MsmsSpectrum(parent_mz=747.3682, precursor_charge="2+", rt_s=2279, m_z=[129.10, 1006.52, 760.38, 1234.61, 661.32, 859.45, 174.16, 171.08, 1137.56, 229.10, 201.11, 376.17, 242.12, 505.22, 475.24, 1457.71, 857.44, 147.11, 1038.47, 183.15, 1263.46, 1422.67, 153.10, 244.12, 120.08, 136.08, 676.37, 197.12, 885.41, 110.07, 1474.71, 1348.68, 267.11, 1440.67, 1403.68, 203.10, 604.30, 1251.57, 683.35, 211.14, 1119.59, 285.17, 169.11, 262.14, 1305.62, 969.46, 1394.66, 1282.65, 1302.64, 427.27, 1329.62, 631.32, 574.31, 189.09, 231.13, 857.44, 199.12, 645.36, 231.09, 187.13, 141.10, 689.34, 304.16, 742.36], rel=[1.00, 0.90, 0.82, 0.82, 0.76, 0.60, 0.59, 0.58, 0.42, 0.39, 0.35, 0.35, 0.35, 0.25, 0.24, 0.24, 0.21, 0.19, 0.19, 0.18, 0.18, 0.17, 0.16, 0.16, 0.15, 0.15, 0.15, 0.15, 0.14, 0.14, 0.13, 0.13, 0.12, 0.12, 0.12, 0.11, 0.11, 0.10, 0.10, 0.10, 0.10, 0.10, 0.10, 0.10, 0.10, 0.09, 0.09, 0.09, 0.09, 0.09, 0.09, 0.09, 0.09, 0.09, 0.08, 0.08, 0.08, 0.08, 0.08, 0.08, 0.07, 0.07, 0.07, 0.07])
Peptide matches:
1. STAPMFVVGVNEDK - 0.99
Modified residues: none | Chemical formula: C65H104N16O22S | Monoisotopic mass: 1492.7232 Da | Matched intensity: 45% | Backbone bonds with an ion: 10 of 13 | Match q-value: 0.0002
Matched peaks:
- 120.08: F immonium
- 129.10: y1-H2O
- 189.09: b2
- 262.14: y2
- 475.24: internal-PMFV
- 505.22: y4
- 574.31: internal-PMFVV
- 604.30: y5
- 661.32: y6
- 760.38: y7
- 859.45: y8
- 1006.52: y9
- 1137.56: y10
- 1234.61: y11
- 1329.62: b13-H2O

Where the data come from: Proteolytic enzyme: trypsin.